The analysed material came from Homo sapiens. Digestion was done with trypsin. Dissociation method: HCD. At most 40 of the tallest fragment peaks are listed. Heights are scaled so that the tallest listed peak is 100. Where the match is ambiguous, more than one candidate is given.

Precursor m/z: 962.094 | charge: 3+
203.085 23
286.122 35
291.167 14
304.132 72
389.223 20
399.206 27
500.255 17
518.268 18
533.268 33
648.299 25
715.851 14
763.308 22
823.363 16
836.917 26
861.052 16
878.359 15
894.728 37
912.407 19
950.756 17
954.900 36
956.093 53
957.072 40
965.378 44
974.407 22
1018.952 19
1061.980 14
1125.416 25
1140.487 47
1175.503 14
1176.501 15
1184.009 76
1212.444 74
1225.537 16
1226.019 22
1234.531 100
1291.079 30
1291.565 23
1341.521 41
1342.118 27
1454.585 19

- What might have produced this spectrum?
  MATLTSGGEKPNKDLESC[Carbamidomethyl]SDDDNQGSK
Chance of being right: 99%

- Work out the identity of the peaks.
  291.167: y3 +GSK
533.268: y5 +NQ
648.299: y6 +D
763.308: y7 +D
878.359: y8 +D
965.378: y9 +S
1125.416: y10 +C[Carbamidomethyl]
1212.444: y11 +S
1454.585: y13 +LE
954.900: y17++
1018.952: y18++ +K
1140.487: y21++ +GGE
1184.009: y22++ +S
1234.531: y23++ +T
1291.079: y24++ +L
861.052: y24+++
894.728: y25+++ +T
203.085: b2 +MA
304.132: b3 +T
518.268: b5 +LT
715.851: b14++
836.917: b16++ +LE
1176.501: b22++
1175.503: y22-NH3++
1225.537: y23-H2O++
1226.019: y23-NH3++
286.122: b3-H2O
399.206: b4-H2O
500.255: b5-H2O
956.093: precursor-H2O+++